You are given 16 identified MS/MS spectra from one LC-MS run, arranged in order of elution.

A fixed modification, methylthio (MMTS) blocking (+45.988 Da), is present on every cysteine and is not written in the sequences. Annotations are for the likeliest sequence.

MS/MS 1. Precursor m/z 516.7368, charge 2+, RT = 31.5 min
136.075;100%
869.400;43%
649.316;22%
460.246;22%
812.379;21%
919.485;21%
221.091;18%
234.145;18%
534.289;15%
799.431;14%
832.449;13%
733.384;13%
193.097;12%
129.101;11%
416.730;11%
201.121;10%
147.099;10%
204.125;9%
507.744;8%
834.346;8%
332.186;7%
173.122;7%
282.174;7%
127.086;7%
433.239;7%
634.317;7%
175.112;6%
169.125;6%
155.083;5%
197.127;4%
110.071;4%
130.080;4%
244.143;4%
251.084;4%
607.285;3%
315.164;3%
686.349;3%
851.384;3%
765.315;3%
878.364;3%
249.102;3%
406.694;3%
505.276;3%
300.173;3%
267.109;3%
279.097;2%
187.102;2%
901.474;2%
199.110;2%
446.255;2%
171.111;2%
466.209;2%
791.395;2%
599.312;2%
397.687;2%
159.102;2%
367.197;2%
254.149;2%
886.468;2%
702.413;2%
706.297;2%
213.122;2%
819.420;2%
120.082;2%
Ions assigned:
433.239 → y4
534.289 → y5 +T
649.316 → y6 +D
812.379 → y7 +Y
406.694 → y7++
869.400 → y8 +G
221.091 → b2 +YG
129.101 → y1-H2O
315.164 → y3-NH3
397.687 → y7-H2O++
851.384 → y8-H2O
193.097 → a2
279.097 → internal YD
136.075 → immonium Y
Likeliest peptide: YGYDTTQGK
How sure: very high
Precursor mass error: +3.0 ppm
Species: Heligmosomoides polygyrus
Measured neutral mass: 1031.459 Da
Order taken from the database: T6-K9

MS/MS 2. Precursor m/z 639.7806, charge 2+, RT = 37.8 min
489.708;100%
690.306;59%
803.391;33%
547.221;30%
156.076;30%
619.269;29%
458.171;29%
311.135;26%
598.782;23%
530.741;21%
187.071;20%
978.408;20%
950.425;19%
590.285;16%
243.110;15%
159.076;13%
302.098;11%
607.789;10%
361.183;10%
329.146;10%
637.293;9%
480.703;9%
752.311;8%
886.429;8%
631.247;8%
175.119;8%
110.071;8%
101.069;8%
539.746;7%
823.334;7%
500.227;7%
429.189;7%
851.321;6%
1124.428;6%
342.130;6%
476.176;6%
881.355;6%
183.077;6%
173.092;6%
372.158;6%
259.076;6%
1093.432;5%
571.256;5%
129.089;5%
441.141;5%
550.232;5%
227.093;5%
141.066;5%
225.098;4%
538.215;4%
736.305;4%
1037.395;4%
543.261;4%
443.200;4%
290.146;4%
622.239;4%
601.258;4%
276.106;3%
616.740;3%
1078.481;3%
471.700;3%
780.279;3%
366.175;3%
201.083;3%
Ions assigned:
175.119 → y1 +R
290.146 → y2 +D
361.183 → y3 +A
619.269 → y5 +EE
690.306 → y6 +A
803.391 → y7 +L
950.425 → y8 +M[Oxidation]
1078.481 → y9 +Q
539.746 → y9++
329.146 → b3 +EAQ
601.258 → y5-H2O
886.429 → y8-CH4SO
530.741 → y9-H2O++
183.077 → b2-H2O
311.135 → b3-H2O
458.171 → b4-H2O
571.256 → b5-H2O
173.092 → a2
607.789 → precursor-CH4SO++
101.069 → immonium Q
Likeliest peptide: EAQM[Oxidation]LAEEADR
How sure: high
Precursor mass error: -7.1 ppm
Measured neutral mass: 1277.547 Da
Order taken from the database: E1-A2

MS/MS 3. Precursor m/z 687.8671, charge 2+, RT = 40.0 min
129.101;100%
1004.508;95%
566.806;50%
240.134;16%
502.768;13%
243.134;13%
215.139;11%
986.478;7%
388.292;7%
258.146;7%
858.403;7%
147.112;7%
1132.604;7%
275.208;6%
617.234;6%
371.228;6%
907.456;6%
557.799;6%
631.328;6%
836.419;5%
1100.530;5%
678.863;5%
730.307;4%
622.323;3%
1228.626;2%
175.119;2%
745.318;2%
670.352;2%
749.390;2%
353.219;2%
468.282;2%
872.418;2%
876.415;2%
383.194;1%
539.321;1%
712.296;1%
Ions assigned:
147.112 → y1 +K
275.208 → y2 +K
388.292 → y3 +I
749.390 → y6 +MDD
836.419 → y7 +S
907.456 → y8 +A
1004.508 → y9 +P
1132.604 → y10 +K
566.806 → y10++
631.328 → y11++ +E
243.134 → b2 +LE
371.228 → b3 +K
468.282 → b4 +P
539.321 → b5 +A
872.418 → b8 +SMD
1100.530 → b10 +DI
1228.626 → b11 +K
129.101 → y1-H2O
557.799 → y10-H2O++
622.323 → y11-H2O++
353.219 → b3-H2O
215.139 → a2
678.863 → precursor-H2O++
240.134 → internal EK-H2O
258.146 → internal EK
Likeliest peptide: LEKPASMDDIKK
How sure: very high
Precursor mass error: -2.0 ppm
Species: Heligmosomoides polygyrus
Measured neutral mass: 1373.720 Da
Order taken from the database: M7-D8

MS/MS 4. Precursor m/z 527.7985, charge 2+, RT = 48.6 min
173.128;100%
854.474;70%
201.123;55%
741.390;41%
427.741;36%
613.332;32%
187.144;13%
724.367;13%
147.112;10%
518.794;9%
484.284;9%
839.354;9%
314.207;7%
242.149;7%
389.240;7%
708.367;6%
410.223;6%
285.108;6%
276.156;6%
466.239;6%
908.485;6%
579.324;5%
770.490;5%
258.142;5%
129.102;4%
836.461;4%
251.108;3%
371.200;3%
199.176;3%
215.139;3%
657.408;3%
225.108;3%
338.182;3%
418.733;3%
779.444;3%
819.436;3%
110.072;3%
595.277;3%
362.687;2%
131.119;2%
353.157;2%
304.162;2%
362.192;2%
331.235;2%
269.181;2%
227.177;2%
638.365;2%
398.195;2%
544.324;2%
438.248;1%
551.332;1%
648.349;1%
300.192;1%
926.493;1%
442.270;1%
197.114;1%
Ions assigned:
147.112 → y1 +K
276.156 → y2 +E
389.240 → y3 +L
613.332 → y5 +SH
741.390 → y6 +Q
371.200 → y6++
854.474 → y7 +L
427.741 → y7++
484.284 → y8++ +L
201.123 → b2 +SL
314.207 → b3 +L
442.270 → b4 +Q
779.444 → b7 +SHL
908.485 → b8 +E
129.102 → y1-H2O
258.142 → y2-H2O
724.367 → y6-NH3
362.192 → y6-H2O++
362.687 → y6-NH3++
836.461 → y7-H2O
418.733 → y7-H2O++
648.349 → b6-H2O
173.128 → a2
518.794 → precursor-H2O++
227.177 → internal LL
242.149 → internal LQ
338.182 → internal SHL
353.157 → internal QSH
466.239 → internal LQSH
110.072 → immonium H
Likeliest peptide: SLLQSHLEK
How sure: very high
Precursor mass error: +0.6 ppm
Species: Heligmosomoides polygyrus
Measured neutral mass: 1053.582 Da
Order taken from the database: S5-H6

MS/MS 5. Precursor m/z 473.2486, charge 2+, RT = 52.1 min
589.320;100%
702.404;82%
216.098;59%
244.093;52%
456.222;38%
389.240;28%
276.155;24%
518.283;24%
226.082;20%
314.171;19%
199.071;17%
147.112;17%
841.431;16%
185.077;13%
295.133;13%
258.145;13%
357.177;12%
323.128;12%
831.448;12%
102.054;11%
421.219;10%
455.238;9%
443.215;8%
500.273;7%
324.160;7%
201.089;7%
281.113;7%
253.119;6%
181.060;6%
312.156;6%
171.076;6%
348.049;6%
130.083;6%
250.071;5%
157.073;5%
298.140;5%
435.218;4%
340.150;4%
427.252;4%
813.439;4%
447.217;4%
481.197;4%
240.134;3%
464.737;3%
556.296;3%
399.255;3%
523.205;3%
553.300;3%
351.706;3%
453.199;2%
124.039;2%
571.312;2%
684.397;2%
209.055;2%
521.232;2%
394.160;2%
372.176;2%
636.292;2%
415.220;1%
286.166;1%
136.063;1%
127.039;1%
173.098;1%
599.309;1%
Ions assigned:
147.112 → y1 +K
276.155 → y2 +E
389.240 → y3 +I
518.283 → y4 +E
589.320 → y5 +A
702.404 → y6 +L
351.706 → y6++
831.448 → y7 +E
244.093 → b2 +NE
357.177 → b3 +L
258.145 → y2-H2O
500.273 → y4-H2O
571.312 → y5-H2O
684.397 → y6-H2O
813.439 → y7-H2O
226.082 → b2-H2O
340.150 → b3-NH3
216.098 → a2
464.737 → precursor-NH3++
201.089 → internal AE
314.171 → internal ELA
372.176 → internal EIE
427.252 → internal LAEI
443.215 → internal ELAE
102.054 → immonium E
Likeliest peptide: NELAEIEK
How sure: very high
Precursor mass error: +1.2 ppm
Species: Heligmosomoides polygyrus
Measured neutral mass: 944.483 Da
Order taken from the database: none

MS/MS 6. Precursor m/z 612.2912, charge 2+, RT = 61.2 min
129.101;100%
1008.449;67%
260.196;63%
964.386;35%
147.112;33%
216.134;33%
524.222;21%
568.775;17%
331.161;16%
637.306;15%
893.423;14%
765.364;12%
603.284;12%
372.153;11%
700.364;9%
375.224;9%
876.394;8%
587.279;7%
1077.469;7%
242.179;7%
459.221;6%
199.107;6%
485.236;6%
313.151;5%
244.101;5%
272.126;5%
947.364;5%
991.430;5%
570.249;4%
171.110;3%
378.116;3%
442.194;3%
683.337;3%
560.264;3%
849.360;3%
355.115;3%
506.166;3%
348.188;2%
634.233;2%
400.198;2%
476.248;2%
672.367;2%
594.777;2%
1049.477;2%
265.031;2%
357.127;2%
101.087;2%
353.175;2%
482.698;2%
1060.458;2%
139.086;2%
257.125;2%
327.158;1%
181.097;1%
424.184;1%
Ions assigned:
147.112 → y1 +K
260.196 → y2 +L
375.224 → y3 +D
524.222 → y4 +C
637.306 → y5 +I
765.364 → y6 +Q
893.423 → y7 +Q
1008.449 → y8 +D
568.775 → y9++ +K
216.134 → b2 +SK
331.161 → b3 +D
459.221 → b4 +Q
587.279 → b5 +Q
700.364 → b6 +I
849.360 → b7 +C
964.386 → b8 +D
482.698 → b8++
1077.469 → b9 +L
129.101 → y1-H2O
876.394 → y7-NH3
991.430 → y8-NH3
560.264 → y9-NH3++
199.107 → b2-NH3
313.151 → b3-H2O
442.194 → b4-NH3
570.249 → b5-NH3
683.337 → b6-NH3
947.364 → b8-NH3
672.367 → a6
1049.477 → a9
603.284 → precursor-H2O++
257.125 → internal QQ
265.031 → internal CD
372.153 → internal DQQ
378.116 → internal ICD
485.236 → internal DQQI
Likeliest peptide: SKDQQICDLK
How sure: very high
Precursor mass error: -0.6 ppm
Species: Heligmosomoides polygyrus
Measured neutral mass: 1222.568 Da
Order taken from the database: none

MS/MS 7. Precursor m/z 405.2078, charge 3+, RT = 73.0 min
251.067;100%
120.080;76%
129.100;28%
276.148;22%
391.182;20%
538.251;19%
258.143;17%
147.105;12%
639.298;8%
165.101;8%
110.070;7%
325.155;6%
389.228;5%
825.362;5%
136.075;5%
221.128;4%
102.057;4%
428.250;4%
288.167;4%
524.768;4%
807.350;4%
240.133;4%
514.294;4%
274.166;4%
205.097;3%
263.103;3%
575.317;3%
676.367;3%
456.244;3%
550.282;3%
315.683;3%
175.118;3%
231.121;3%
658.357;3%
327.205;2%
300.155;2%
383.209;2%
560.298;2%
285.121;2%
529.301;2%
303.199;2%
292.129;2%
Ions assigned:
391.182 → y3 +DEK
538.251 → y4 +F
639.298 → y5 +T
825.362 → y7 +GE
575.317 → b5
676.367 → b6 +T
258.143 → y2-H2O
807.350 → y7-H2O
524.768 → y9-H2O++
658.357 → b6-H2O
300.155 → internal LGE
428.250 → internal KLGE
120.080 → immonium F
Likeliest peptide: FKLGETFDEK
How sure: high
Precursor mass error: -0.9 ppm
Species: Heligmosomoides polygyrus
Measured neutral mass: 1212.602 Da
Order taken from the database: F1-L3, G4-E5, D8-K10

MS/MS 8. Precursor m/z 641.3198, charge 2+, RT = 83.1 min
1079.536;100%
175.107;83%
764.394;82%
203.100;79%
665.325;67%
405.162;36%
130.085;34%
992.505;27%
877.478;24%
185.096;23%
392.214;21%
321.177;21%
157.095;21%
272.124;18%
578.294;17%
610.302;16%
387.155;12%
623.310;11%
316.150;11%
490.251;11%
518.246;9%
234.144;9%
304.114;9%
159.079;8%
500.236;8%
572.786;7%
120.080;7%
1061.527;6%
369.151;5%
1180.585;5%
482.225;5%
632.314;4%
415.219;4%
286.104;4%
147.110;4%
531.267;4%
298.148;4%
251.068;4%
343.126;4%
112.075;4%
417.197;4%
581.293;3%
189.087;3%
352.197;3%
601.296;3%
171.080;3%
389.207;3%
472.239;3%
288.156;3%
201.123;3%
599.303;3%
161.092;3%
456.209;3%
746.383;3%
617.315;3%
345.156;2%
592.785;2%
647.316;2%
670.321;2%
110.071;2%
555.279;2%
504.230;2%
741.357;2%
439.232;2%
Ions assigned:
234.144 → y2 +SK
321.177 → y3 +S
392.214 → y4 +A
578.294 → y5 +W
665.325 → y6 +S
764.394 → y7 +V
877.478 → y8 +I
992.505 → y9 +D
1079.536 → y10 +S
1180.585 → y11 +T
203.100 → b2 +TT
405.162 → b4 +SD
518.246 → b5 +I
617.315 → b6 +V
130.085 → y1-NH3
647.316 → y6-H2O
746.383 → y7-H2O
1061.527 → y10-H2O
531.267 → y10-H2O++
272.124 → b3-H2O
387.155 → b4-H2O
500.236 → b5-H2O
599.303 → b6-H2O
175.107 → a2
490.251 → a5
632.314 → precursor-H2O++
161.092 → internal TS-CO
189.087 → internal TS
286.104 → internal TSD-H2O
304.114 → internal TSD
316.150 → internal SDI
345.156 → internal SWA
415.219 → internal SDIV
417.197 → internal TSDI
Likeliest peptide: TTSDIVSWASSK
How sure: very high
Precursor mass error: +0.2 ppm
Species: Heligmosomoides polygyrus
Measured neutral mass: 1280.625 Da
Order taken from the database: S11-K12

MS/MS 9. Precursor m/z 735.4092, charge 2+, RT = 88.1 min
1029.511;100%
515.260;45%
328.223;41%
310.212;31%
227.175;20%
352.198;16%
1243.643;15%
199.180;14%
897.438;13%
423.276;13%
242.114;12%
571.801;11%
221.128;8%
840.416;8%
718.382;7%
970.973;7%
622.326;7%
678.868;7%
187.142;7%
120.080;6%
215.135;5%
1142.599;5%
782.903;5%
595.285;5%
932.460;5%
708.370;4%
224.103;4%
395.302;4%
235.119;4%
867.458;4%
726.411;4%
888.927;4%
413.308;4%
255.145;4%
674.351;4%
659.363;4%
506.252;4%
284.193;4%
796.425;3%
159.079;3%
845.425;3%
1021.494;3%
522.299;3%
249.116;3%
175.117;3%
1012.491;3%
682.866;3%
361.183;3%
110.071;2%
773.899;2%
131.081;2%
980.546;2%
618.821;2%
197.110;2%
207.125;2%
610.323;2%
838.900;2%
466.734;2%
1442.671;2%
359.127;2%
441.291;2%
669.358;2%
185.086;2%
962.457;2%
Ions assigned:
175.117 → y1 +R
361.183 → y3 +GE
595.285 → y5 +AY
708.370 → y6 +L
845.425 → y7 +H
932.460 → y8 +S
466.734 → y8++
1029.511 → y9 +P
515.260 → y9++
1142.599 → y10 +I
571.801 → y10++
1243.643 → y11 +T
622.326 → y11++
678.868 → y12++ +L
227.175 → b2 +IL
328.223 → b3 +T
1012.491 → y9-NH3
506.252 → y9-H2O++
310.212 → b3-H2O
199.180 → a2
726.411 → precursor-H2O++
110.071 → immonium H
Likeliest peptide: ILTIPSHLAYGER
How sure: very high
Precursor mass error: +0.0 ppm
Measured neutral mass: 1468.804 Da
Order taken from the database: A9-Y10, G11-E12

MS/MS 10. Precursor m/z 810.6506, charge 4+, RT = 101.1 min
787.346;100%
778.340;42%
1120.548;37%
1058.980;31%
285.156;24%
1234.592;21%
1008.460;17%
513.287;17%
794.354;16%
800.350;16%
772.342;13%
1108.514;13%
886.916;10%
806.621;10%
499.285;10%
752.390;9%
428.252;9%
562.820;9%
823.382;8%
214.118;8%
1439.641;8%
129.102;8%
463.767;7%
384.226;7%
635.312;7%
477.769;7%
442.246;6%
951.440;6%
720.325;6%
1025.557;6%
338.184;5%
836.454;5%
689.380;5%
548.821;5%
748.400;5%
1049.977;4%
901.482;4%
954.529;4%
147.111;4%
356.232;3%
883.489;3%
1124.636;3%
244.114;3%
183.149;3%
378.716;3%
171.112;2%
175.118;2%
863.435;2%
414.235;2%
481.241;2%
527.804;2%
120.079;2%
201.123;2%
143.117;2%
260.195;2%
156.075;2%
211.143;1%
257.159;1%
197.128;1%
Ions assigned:
147.111 → y1 +K
260.195 → y2 +L
689.380 → y6
836.454 → y7 +F
1439.641 → y12
720.325 → y12++
883.489 → b8
442.246 → b8++
954.529 → b9 +A
477.769 → b9++
1025.557 → b10 +A
513.287 → b10++
1124.636 → b11 +V
562.820 → b11++
129.102 → y1-H2O
356.232 → y3-H2O
1049.977 → y18-NH3++
120.079 → immonium F
Likeliest peptide: KDSDKPIVAAVTNEGKFPM[Oxidation]DDEFSVENLK
How sure: high
Precursor mass error: +0.9 ppm
Species: Heligmosomoides polygyrus
Measured neutral mass: 3238.573 Da
Order taken from the database: K1-V8, T12-F17, P18-E22, S24-N27

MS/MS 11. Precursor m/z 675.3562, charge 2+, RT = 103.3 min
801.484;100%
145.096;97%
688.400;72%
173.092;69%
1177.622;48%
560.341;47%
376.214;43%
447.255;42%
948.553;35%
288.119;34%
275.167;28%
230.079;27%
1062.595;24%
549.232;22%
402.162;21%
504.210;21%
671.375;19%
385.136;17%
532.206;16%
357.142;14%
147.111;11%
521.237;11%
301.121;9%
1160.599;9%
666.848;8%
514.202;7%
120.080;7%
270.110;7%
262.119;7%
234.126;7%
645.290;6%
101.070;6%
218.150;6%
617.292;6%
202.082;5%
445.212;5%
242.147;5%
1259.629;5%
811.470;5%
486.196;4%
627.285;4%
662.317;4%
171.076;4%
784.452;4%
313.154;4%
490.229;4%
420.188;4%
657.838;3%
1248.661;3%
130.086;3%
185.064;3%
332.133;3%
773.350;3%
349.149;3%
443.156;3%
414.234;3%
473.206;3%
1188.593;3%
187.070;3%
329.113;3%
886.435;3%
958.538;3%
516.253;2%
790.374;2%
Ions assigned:
147.111 → y1 +K
218.150 → y2 +A
447.255 → y5 +ATG
560.341 → y6 +L
688.400 → y7 +Q
801.484 → y8 +L
948.553 → y9 +F
1062.595 → y10 +N
1177.622 → y11 +D
1248.661 → y12 +A
173.092 → b2 +TA
288.119 → b3 +D
402.162 → b4 +N
549.232 → b5 +F
662.317 → b6 +L
790.374 → b7 +Q
130.086 → y1-NH3
671.375 → y7-NH3
784.452 → y8-NH3
1160.599 → y11-NH3
270.110 → b3-H2O
385.136 → b4-NH3
532.206 → b5-NH3
645.290 → b6-NH3
773.350 → b7-NH3
886.435 → b8-NH3
145.096 → a2
521.237 → a5
666.848 → precursor-NH3++
187.070 → internal AD
202.082 → internal DN-CO
230.079 → internal DN
234.126 → internal NF-CO
262.119 → internal NF
414.234 → internal QLAT
490.229 → internal DNFL
101.070 → immonium Q
120.080 → immonium F
Likeliest peptide: TADNFLQLATGAK
How sure: very high
Precursor mass error: -0.6 ppm
Species: Heligmosomoides polygyrus
Measured neutral mass: 1348.698 Da
Order taken from the database: A9-G11

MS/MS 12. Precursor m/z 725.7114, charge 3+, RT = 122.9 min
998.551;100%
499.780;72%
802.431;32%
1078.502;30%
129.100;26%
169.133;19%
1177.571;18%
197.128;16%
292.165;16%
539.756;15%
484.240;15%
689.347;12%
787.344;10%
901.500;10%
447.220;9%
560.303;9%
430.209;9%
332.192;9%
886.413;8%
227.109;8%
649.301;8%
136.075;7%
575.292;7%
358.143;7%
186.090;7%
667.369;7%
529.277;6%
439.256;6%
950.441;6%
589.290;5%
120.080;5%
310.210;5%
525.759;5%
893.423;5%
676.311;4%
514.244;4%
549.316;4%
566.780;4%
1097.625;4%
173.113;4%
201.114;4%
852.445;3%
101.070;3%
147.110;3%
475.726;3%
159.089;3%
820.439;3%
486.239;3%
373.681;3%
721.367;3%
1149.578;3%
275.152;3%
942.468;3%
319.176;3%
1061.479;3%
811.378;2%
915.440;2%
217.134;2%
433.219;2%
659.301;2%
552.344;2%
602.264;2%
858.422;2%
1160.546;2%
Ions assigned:
147.110 → y1 +K
332.192 → y3 +GQ
447.220 → y4 +D
560.303 → y5 +I
689.347 → y6 +E
802.431 → y7 +L
901.500 → y8 +V
998.551 → y9 +P
499.780 → y9++
1097.625 → y10 +V
549.316 → y10++
292.165 → b2 +YK
649.301 → b5 +PEM
373.681 → b6++ +P
893.423 → b7 +F
950.441 → b8 +G
475.726 → b8++
1078.502 → b9 +Q
539.756 → b9++
1177.571 → b10 +V
589.290 → b10++
1061.479 → b9-NH3
1160.546 → b10-NH3
1149.578 → a10
169.133 → internal VP-CO
197.128 → internal VP
310.210 → internal PVL
358.143 → internal PEM
430.209 → internal PFGQ
439.256 → internal PVLE
486.239 → internal KPEM
529.277 → internal PFGQV
602.264 → internal PEMPF
667.369 → internal PVLEID
101.070 → immonium Q
120.080 → immonium F
136.075 → immonium Y
Likeliest peptide: YKPEMPFGQVPVLEIDGQK
How sure: very high
Precursor mass error: +1.9 ppm
Species: Heligmosomoides polygyrus
Measured neutral mass: 2174.112 Da
Order taken from the database: Y1-K2, P3-M5, G17-Q18

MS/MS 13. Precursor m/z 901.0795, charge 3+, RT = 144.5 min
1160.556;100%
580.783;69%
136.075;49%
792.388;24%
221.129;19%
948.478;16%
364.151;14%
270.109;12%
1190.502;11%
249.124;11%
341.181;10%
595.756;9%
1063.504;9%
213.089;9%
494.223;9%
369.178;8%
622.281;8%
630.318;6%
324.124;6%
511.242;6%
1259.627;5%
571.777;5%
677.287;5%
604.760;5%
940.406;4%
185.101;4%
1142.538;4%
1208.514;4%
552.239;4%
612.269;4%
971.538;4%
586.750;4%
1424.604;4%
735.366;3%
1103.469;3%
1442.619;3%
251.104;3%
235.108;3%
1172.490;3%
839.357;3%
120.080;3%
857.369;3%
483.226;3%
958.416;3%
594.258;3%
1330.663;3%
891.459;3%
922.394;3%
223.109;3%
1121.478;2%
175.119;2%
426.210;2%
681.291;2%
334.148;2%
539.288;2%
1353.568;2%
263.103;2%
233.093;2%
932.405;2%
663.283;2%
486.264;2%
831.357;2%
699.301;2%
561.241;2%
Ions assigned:
175.119 → y1 +R
494.223 → y4 +GIC
622.281 → y5 +Q
735.366 → y6 +L
792.388 → y7 +G
891.459 → y8 +V
948.478 → y9 +G
1063.504 → y10 +D
1160.556 → y11 +P
580.783 → y11++
1259.627 → y12 +V
630.318 → y12++
1330.663 → y13 +A
249.124 → b2 +TF
364.151 → b3 +D
612.269 → b5 +FT
699.301 → b6 +S
857.369 → b8 +GT
958.416 → b9 +T
1121.478 → b10 +Y
1208.514 → b11 +S
1442.619 → b13 +YA
1142.538 → y11-H2O
571.777 → y11-H2O++
594.258 → b5-H2O
681.291 → b6-H2O
839.357 → b8-H2O
940.406 → b9-H2O
1103.469 → b10-H2O
1190.502 → b11-H2O
1353.568 → b12-H2O
1424.604 → b13-H2O
221.129 → a2
213.089 → internal PD
223.109 → internal YS-CO
233.093 → internal YS-H2O
235.108 → internal YA
251.104 → internal YS
263.103 → internal FD
270.109 → internal PDG
369.178 → internal VPDG
539.288 → internal PDGVGL
120.080 → immonium F
136.075 → immonium Y
Likeliest peptide: TFDFTSGTTYSYAVPDGVGLQGICR
How sure: very high
Precursor mass error: -1.2 ppm
Species: Heligmosomoides polygyrus
Measured neutral mass: 2700.217 Da
Order taken from the database: T1-F2, F4-T5, G7-T8, G22-C24

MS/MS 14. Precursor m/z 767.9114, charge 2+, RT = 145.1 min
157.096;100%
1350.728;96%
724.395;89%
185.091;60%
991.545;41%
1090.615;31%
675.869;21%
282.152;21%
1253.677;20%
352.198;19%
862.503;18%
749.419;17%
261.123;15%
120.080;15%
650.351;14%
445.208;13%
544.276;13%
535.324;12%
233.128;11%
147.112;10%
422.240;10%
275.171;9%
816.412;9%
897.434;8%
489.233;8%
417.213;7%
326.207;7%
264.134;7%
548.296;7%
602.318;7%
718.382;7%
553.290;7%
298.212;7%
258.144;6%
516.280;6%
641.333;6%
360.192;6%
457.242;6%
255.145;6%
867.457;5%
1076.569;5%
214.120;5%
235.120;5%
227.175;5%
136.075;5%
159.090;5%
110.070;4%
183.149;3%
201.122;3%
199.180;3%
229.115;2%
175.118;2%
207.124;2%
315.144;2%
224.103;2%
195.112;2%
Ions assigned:
147.112 → y1 +K
275.171 → y2 +Q
422.240 → y3 +F
535.324 → y4 +L
650.351 → y5 +D
749.419 → y6 +V
862.503 → y7 +I
991.545 → y8 +E
1090.615 → y9 +V
1253.677 → y10 +Y
1350.728 → y11 +P
675.869 → y11++
724.395 → y12++ +P
185.091 → b2 +SP
445.208 → b4 +PY
544.276 → b5 +V
258.144 → y2-NH3
264.134 → b3-H2O
867.457 → b8-H2O
157.096 → a2
417.213 → a4
516.280 → a5
195.112 → internal PP
233.128 → internal PY-CO
261.123 → internal PY
360.192 → internal PYV
457.242 → internal PPYV
489.233 → internal PYVE
602.318 → internal PYVEI
120.080 → immonium F
136.075 → immonium Y
Likeliest peptide: SPPYVEIVDLFQK
How sure: very high
Precursor mass error: +0.2 ppm
Species: Heligmosomoides polygyrus
Measured neutral mass: 1533.808 Da
Order taken from the database: none

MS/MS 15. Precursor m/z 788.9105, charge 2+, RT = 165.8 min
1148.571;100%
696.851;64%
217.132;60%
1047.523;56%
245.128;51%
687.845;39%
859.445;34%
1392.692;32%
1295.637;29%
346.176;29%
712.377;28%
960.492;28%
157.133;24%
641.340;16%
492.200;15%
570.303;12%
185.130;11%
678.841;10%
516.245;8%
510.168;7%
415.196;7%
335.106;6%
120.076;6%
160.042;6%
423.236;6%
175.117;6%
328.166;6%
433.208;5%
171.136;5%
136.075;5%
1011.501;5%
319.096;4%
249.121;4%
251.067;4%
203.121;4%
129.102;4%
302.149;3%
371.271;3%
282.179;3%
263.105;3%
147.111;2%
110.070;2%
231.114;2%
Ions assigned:
175.117 → y1 +R
423.236 → y3 +FT
570.303 → y4 +F
641.340 → y5 +A
712.377 → y6 +A
859.445 → y7 +F
960.492 → y8 +T
1047.523 → y9 +S
1148.571 → y10 +T
1295.637 → y11 +F
1392.692 → y12 +P
696.851 → y12++
185.130 → b2 +AI
282.179 → b3 +P
687.845 → y12-H2O++
157.133 → a2
217.132 → internal PF-CO
231.114 → internal FT-H2O
245.128 → internal PF
249.121 → internal FT
328.166 → internal PFT-H2O
346.176 → internal PFT
433.208 → internal PFTS
Likeliest peptide: AIPFTSTFAAFFTR
How sure: very high
Precursor mass error: -1.3 ppm
Species: Heligmosomoides polygyrus
Measured neutral mass: 1575.806 Da
Order taken from the database: A1-I2, F12-T13

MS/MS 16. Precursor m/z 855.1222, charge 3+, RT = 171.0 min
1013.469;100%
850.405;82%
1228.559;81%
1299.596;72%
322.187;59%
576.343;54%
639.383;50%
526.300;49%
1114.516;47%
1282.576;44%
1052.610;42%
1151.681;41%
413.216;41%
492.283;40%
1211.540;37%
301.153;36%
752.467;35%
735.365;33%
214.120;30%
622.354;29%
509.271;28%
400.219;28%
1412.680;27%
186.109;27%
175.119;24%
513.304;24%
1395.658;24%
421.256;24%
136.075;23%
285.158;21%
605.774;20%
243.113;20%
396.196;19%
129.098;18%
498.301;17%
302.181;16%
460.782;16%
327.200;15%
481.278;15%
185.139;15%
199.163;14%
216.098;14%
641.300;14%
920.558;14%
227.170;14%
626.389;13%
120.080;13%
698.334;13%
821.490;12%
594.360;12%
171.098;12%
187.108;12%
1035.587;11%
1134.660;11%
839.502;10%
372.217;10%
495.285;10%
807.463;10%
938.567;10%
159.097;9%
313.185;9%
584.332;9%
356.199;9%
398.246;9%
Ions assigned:
175.119 → y1 +R
322.187 → y2 +F
421.256 → y3 +V
850.405 → y7
1013.469 → y8 +Y
1114.516 → y9 +T
1228.559 → y10 +N
1299.596 → y11 +A
1412.680 → y12 +L
285.158 → b3 +LGN
413.216 → b4 +Q
526.300 → b5 +L
639.383 → b6 +L
752.467 → b7 +L
839.502 → b8 +S
938.567 → b9 +V
1052.610 → b10 +N
1151.681 → b11 +V
1211.540 → y10-NH3
605.774 → y10-H2O++
1282.576 → y11-NH3
641.300 → y11-H2O++
1395.658 → y12-NH3
698.334 → y12-NH3++
509.271 → b5-NH3
622.354 → b6-NH3
821.490 → b8-H2O
920.558 → b9-H2O
1035.587 → b10-NH3
1134.660 → b11-NH3
498.301 → a5
187.108 → internal SV
214.120 → internal VN
216.098 → internal NT
301.153 → internal SVN
313.185 → internal VNV
327.200 → internal NVL
400.219 → internal SVNV
120.080 → immonium F
136.075 → immonium Y
Likeliest peptide: LGNQLLLSVNVLANTYDNEAVFR
How sure: very high
Precursor mass error: +0.2 ppm
Species: Heligmosomoides polygyrus
Measured neutral mass: 2562.345 Da
Order taken from the database: L1-N3, D17-A20

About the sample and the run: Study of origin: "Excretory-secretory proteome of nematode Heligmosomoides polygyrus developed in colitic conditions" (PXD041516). The sample originates from Heligmosomoides polygyrus bakeri. Conditions of this sample: material: excretory-secretory products; time: L4 stage (6 days post infection). Enzyme used for proteolysis: trypsin. Instrument | LTQ Orbitrap Elite.